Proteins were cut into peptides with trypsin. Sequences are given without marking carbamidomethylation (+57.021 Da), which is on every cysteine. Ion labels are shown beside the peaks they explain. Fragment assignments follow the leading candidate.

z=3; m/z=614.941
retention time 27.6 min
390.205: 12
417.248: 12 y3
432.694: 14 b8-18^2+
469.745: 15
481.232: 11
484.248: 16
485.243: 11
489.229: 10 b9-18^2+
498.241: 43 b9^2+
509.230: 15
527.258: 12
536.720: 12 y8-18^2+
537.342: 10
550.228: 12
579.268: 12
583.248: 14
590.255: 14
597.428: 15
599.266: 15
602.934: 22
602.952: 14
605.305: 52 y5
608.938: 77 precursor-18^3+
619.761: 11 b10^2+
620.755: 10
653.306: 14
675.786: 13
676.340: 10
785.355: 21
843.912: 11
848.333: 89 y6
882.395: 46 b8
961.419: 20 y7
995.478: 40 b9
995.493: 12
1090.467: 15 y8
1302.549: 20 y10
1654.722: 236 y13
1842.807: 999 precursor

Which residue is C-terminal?
Arginine, written R.

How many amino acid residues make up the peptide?
15 residues long.

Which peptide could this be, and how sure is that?
STSHKPDEIY(+79.97)GMIER
Match probability: 99%

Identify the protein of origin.
N(6)-adenosine-methyltransferase catalytic subunit METTL3 (METTL3, Q86U44), residues 509 to 523.

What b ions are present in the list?
b8, b9 and b10.